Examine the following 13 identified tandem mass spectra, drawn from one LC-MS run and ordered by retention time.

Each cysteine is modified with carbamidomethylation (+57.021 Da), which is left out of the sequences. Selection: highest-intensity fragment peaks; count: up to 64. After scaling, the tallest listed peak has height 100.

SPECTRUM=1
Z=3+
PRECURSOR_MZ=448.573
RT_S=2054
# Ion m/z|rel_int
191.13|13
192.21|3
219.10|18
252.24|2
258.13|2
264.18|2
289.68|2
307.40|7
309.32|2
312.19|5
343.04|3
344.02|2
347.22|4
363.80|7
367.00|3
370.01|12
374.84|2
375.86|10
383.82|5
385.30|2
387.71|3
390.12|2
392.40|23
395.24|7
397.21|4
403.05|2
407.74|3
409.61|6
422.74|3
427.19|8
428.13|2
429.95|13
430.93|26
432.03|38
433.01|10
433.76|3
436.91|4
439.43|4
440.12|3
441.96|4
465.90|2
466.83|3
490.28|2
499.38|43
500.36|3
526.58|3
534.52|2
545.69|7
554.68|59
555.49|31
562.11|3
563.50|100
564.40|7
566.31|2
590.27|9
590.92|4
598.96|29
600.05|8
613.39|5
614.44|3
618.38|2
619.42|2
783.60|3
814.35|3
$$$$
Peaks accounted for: y2 (312.19); y3 (427.19); y5 (613.39); y6++ (363.80); y7++ (392.40); y9++ (499.38); y10++ (563.50); y10+++ (375.86); y11++ (598.96); b2 (219.10); b3 (347.22); b6 (618.38); y10-H2O+++ (370.01); a2 (191.13); y3 isotope (428.13); y5 isotope (614.44)
Plausible peptides: {"FAQTIGISVDHR": "secure"}
Measured neutral mass: 1342.697 Da

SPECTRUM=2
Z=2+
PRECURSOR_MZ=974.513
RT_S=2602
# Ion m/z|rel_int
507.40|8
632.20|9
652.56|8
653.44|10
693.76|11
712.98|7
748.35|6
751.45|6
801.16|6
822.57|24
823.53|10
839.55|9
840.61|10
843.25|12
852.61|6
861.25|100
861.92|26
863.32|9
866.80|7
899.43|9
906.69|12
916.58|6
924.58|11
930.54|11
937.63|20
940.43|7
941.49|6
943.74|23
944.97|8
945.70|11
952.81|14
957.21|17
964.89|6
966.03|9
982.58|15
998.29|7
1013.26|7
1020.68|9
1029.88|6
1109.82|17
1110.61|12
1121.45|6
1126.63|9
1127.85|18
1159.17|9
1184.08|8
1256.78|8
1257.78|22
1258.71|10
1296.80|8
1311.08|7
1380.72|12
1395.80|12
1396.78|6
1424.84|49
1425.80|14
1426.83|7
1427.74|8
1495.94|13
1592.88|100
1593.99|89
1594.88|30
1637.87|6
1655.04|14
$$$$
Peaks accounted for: y6 (652.56); y7 (751.45); y9 (937.63); y11 (1109.82); y12 (1256.78); y14 (1424.84); y14++ (712.98); y15 (1495.94); y16 (1592.88); y17++ (861.25); b8 (839.55); b9 (940.43); b11 (1126.63); b13 (1296.80); b14 (1395.80); b17 (1655.04); b5-NH3 (507.40); b17-NH3 (1637.87); y8 or b8-NH3 (822.57); b14 isotope (1396.78); y14 isotope (1425.80); y16 isotope (1593.99)
Plausible peptides: {"VQKPAPAFTADAVVGSDFK": "secure"}
Measured neutral mass: 1947.011 Da

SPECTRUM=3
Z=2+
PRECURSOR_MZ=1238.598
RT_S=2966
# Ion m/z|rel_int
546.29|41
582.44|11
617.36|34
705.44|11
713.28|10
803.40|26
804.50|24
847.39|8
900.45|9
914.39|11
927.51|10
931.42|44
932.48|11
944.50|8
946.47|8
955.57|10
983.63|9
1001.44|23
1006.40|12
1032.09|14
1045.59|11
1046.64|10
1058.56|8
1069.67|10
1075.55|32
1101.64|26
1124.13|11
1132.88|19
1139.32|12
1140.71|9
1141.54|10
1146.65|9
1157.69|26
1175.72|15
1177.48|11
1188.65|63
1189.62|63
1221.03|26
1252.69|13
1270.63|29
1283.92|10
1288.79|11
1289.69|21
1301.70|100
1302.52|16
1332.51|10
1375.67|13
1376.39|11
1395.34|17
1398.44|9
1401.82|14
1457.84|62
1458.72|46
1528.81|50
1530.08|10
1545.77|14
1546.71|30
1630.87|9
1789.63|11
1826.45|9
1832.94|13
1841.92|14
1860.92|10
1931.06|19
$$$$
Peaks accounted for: y5 (546.29); y6 (617.36); y7 (803.40); y8 (931.42); y10 (1101.64); y11 (1188.65); y12 (1301.70); y14 (1457.84); y15 (1528.81); b9 (847.39); b13 (1175.72); b14 (1288.79); b15 (1375.67); b17 (1545.77); b20 (1931.06); y8-NH3 (914.39); b11-H2O (1001.44); b12-H2O (1058.56); b14-H2O (1270.63); b19-H2O (1841.92); y8 isotope (932.48); y12 isotope (1302.52); y14 isotope (1458.72)
Plausible peptides: {"VLDCGGSGTTAGVISGIQWAGENAR": "probable"}
Measured neutral mass: 2475.181 Da

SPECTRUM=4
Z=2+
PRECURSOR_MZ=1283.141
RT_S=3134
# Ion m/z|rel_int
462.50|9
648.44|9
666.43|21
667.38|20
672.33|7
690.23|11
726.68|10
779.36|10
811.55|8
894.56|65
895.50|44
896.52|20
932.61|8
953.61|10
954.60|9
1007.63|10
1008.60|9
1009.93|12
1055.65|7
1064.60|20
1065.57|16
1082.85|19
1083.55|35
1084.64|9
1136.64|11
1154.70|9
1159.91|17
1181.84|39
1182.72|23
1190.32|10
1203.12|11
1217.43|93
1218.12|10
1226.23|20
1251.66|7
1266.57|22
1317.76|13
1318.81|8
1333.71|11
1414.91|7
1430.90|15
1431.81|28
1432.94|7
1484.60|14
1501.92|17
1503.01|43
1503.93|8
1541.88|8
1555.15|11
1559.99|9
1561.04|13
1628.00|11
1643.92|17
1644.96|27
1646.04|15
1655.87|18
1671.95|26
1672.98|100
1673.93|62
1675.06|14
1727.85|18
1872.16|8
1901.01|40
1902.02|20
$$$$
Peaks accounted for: y6 (666.43); y8 (894.56); y9 (1007.63); y10 (1064.60); b8 (953.61); b12 (1430.90); b13 (1501.92); b15 (1671.95); y6-H2O (648.44); b10-NH3 (1136.64); b14-NH3 (1541.88); a7 (811.55); a17 (1872.16); y8 isotope (895.50)
Plausible peptides: {"RLEVEVLNEAYNAGLPMPVQHAD": "probable"}
Measured neutral mass: 2564.267 Da

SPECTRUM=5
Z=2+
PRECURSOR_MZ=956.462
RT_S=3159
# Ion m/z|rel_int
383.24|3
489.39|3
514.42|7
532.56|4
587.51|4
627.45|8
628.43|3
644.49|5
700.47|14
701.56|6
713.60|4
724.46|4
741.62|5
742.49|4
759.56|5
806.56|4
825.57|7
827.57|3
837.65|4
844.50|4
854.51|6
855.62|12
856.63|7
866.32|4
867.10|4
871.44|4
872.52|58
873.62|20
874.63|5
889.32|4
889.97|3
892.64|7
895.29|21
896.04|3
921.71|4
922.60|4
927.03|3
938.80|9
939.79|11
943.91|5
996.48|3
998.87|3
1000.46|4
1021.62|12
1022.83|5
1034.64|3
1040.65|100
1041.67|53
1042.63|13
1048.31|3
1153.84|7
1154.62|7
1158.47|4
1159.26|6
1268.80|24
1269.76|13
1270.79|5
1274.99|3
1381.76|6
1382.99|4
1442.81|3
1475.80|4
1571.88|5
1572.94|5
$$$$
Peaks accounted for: y6 (700.47); y10 (1040.65); y11 (1153.84); y12 (1268.80); y13 (1381.76); b6 (644.49); b7 (759.56); b15 (1571.88); b5-NH3 (514.42); b6-NH3 (627.45); a8 (844.50); b8-NH3 or y8-NH3 (855.62); y8 or b8 (872.52); b6-NH3 isotope (628.43); y6 isotope (701.56); y10 isotope (1041.67); y12 isotope (1269.76); b15 isotope (1572.94)
Plausible peptides: {"GDLMNIDIPAGDPDFPPK": "probable"}
Measured neutral mass: 1910.909 Da

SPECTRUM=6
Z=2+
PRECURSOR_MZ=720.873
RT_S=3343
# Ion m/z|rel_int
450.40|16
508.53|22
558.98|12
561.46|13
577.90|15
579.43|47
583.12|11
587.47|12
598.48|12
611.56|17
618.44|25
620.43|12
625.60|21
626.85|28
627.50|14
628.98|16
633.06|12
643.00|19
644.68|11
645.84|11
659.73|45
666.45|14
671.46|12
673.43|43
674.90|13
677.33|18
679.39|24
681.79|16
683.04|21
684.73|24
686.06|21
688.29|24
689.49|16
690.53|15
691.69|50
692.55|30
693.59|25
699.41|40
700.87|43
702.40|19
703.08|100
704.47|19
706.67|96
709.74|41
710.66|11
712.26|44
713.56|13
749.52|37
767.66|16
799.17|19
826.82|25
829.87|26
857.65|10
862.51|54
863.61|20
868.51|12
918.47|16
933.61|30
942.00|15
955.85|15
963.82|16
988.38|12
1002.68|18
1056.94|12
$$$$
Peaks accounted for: y6 (579.43); y7 (692.55); b6 (749.52); b7 (862.51); y6-H2O (561.46); b5-H2O (618.44); b9-H2O (1002.68); y5 or b4 (508.53); y9 or b8 (933.61); precursor-H2O++ (712.26); b7 isotope (863.61)
Plausible peptides: {"LACYQIIASITTS": "probable"}
Measured neutral mass: 1439.731 Da

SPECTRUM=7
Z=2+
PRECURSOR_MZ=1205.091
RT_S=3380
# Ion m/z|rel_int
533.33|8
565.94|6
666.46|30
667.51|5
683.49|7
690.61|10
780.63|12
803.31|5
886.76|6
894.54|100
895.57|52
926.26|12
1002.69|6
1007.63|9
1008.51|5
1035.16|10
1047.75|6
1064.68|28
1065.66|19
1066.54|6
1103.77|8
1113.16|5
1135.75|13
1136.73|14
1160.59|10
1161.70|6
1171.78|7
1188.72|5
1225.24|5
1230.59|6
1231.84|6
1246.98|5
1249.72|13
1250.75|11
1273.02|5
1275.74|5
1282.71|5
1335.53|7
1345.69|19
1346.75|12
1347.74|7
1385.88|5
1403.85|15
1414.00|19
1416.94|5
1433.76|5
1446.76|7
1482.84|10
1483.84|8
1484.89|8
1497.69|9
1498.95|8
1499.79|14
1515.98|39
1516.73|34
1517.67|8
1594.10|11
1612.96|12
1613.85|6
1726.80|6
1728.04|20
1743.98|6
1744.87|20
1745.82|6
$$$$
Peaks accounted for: y6 (666.46); y8 (894.54); y9 (1007.63); y10 (1064.68); y11 (1135.75); y12 (1249.72); b6 (683.49); b10 (1160.59); b12 (1345.69); b14 (1515.98); b16 (1743.98); y10-NH3 (1047.75); y12-H2O (1231.84); b7-NH3 (780.63); b13-NH3 (1385.88); b14-H2O (1497.69); b14-NH3 (1498.95); y15 or b15 (1612.96); y6 isotope (667.51); y8 isotope (895.57); y9 isotope (1008.51); y10 isotope (1065.66); b10 isotope (1161.70); y12 isotope (1250.75); b12 isotope (1346.75)
Plausible peptides: {"LEVEVLNEAYNAGLPMPVQHAD": "probable"}
Measured neutral mass: 2408.167 Da

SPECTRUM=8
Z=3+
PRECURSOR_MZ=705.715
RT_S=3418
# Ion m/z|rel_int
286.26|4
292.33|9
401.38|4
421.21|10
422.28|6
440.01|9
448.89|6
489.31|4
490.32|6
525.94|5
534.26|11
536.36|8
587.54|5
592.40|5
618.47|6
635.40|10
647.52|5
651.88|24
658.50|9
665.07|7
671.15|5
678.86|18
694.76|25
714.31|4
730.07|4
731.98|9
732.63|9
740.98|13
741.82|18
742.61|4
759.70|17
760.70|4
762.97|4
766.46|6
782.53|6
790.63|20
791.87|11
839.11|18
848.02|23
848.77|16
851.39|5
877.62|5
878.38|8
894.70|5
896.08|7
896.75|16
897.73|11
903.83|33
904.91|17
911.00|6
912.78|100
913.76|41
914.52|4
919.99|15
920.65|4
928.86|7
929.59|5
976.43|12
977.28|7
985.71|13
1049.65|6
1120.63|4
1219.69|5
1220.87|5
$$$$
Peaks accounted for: y5 (587.54); y6 (658.50); y7 (759.70); y8 (896.75); y8++ (448.89); y10++ (534.26); y14++ (740.98); y15++ (790.63); y16++ (848.02); y17++ (912.78); b2 (292.33); b3 (421.21); b4 (536.36); b5 (635.40); b9 (1049.65); b10 (1120.63); b11 (1219.69); b12++ (678.86); b16++ (878.38); b17++ (928.86); y16-H2O++ (839.11); y17-H2O++ (903.83); b5-NH3 (618.47); b18-H2O++ or y18++ (976.43); y7 isotope (760.70); y8 isotope (897.73); b11 isotope (1220.87)
Plausible peptides: {"YKEDVGLEDAVHTAILTLK": "secure"}
Measured neutral mass: 2114.123 Da

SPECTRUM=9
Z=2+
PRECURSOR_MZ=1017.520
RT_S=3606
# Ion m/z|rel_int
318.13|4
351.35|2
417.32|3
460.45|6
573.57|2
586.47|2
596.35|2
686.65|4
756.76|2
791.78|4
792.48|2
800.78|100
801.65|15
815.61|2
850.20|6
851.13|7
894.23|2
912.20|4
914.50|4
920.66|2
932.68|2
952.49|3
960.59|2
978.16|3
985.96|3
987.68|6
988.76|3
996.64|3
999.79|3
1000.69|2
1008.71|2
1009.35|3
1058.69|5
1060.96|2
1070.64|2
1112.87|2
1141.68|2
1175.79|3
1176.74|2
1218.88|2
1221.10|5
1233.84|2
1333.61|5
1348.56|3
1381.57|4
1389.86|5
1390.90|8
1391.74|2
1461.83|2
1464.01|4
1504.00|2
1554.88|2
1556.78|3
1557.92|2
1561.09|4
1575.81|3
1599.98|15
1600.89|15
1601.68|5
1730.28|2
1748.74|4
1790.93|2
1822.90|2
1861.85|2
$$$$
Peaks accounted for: y4 (460.45); y5 (573.57); y6 (686.65); y7 (801.65); y9 (987.68); y10 (1058.69); y11 (1218.88); y13 (1389.86); y15 (1599.98); y15++ (800.78); y16++ (850.20); b12 (1233.84); b14 (1461.83); b4-H2O (417.32); y9 isotope (988.76); y15 isotope (1600.89)
Plausible peptides: {"TFSVPLGNCAADDLITAIR": "secure"}
Measured neutral mass: 2033.025 Da

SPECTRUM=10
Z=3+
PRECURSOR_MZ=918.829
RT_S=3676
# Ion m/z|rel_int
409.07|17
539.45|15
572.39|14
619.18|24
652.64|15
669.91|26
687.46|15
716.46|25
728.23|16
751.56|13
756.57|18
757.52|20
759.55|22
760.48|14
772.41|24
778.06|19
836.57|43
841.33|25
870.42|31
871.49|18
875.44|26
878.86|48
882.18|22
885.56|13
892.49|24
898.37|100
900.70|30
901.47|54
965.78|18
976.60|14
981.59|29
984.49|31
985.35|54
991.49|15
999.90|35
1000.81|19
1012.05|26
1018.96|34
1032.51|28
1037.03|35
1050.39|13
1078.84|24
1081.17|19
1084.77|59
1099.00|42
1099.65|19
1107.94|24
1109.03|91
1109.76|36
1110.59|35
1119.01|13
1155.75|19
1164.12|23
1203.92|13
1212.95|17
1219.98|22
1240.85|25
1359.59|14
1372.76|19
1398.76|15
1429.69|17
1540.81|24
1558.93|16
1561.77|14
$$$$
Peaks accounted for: y7 (757.52); y11 (1212.95); y16++ (885.56); b11 (1084.77); b14 (1429.69); b15++ (772.41); b17++ (878.86); y9-H2O (981.59); b8-H2O (751.56); y8 or b9 (870.42); b19++ or y9 (999.90)
Plausible peptides: {"INLATGQATDVPFTINVELPVADTVR": "probable"}
Measured neutral mass: 2753.465 Da

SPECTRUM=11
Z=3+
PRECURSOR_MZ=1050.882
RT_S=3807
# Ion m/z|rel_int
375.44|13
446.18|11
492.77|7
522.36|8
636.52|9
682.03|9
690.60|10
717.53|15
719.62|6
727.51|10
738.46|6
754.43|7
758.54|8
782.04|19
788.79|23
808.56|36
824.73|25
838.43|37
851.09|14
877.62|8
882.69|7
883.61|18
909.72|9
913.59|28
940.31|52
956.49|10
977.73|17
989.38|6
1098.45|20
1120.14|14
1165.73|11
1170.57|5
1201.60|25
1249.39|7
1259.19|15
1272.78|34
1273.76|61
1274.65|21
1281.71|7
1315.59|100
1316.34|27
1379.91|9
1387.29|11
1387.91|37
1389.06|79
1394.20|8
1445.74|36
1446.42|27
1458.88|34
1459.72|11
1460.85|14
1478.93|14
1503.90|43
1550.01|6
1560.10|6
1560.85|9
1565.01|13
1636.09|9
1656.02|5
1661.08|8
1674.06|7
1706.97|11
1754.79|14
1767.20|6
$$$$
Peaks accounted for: y3 (375.44); y4 (522.36); y7 (913.59); y10 (1272.78); y11 (1387.91); y12 (1458.88); y13 (1560.10); y19++ (1098.45); b9 (956.49); b13 (1379.91); b13++ (690.60); b14 (1478.93); b17++ (882.69); b18++ (940.31); b22++ (1201.60); b24++ (1315.59); b25++ (1389.06); b26++ (1445.74); y14-NH3 (1656.02); y15-H2O++ (877.62); b7-NH3 (754.43); y12 isotope (1459.72)
Plausible peptides: {"TVIDNVEGKPVQVVLTADPDFYDIFIDK": "probable"}
Measured neutral mass: 3149.624 Da

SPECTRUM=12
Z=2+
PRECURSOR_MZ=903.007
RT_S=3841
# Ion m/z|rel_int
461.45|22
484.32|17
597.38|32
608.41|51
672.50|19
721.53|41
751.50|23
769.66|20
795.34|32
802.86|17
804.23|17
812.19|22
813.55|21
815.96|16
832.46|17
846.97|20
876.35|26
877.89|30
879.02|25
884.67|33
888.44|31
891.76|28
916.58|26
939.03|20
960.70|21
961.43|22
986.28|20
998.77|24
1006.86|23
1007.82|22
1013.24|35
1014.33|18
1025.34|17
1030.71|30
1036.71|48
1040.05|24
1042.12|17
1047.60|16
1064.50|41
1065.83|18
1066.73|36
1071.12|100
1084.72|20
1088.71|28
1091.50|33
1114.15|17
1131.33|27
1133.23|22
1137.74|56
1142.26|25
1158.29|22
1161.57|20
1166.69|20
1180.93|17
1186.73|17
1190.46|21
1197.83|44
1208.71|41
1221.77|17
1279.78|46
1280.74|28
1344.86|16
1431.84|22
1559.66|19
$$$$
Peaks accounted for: y5 (461.45); y6 (608.41); y7 (721.53); y10 (1036.71); y11 (1137.74); y12 (1208.71); y13 (1279.78); b6 (597.38); b8 (769.66); b9 (884.67); b11 (1084.72); b12 (1197.83); b13 (1344.86); b14 (1431.84); b8-H2O (751.50); b11-H2O (1066.73); y13 isotope (1280.74)
Plausible peptides: {"LVEAIAATDTVLFSGAVK": "secure"}
Measured neutral mass: 1803.999 Da

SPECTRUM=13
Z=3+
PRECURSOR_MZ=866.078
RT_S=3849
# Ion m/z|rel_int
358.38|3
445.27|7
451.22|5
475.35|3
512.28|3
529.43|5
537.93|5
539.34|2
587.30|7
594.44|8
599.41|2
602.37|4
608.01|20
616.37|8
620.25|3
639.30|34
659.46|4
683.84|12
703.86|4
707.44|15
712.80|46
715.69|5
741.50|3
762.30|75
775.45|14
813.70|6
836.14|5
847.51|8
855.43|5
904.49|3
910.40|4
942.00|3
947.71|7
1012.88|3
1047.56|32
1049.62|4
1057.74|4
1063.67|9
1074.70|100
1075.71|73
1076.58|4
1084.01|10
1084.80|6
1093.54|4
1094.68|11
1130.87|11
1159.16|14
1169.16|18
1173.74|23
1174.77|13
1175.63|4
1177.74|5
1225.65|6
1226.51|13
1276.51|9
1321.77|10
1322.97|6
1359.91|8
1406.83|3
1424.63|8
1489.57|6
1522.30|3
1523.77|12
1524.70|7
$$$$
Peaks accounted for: y5 (602.37); y6++ (358.38); y9 (1074.70); y9++ (537.93); y10 (1173.74); y15++ (847.51); y19++ (1084.01); b7 (775.45); b9 (1063.67); b12 (1276.51); b14++ (762.30); b19++ (1047.56); b21++ (1169.16); b22++ (1225.65); y9-NH3 (1057.74); y9 isotope (1075.71); y10 isotope (1174.77)
Plausible peptides: {"DSNLCNAQCGGVFVPFDIVNELK": "secure"}
Measured neutral mass: 2595.212 Da

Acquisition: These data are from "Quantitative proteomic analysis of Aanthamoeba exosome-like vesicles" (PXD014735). The sample was taken from Acanthamoeba castellanii. The study characterises extracellular vesicles released by the free-living amoeba Acanthamoeba castellanii and tests their effects on host cells. Vesicles purified from culture supernatant were profiled by label-free LC-MS/MS proteomics in a single run. The digest was prepared with trypsin. The spectra come from LTQ Orbitrap, and fragmentation was by CID. Fragment tolerance: 0.5 m/z.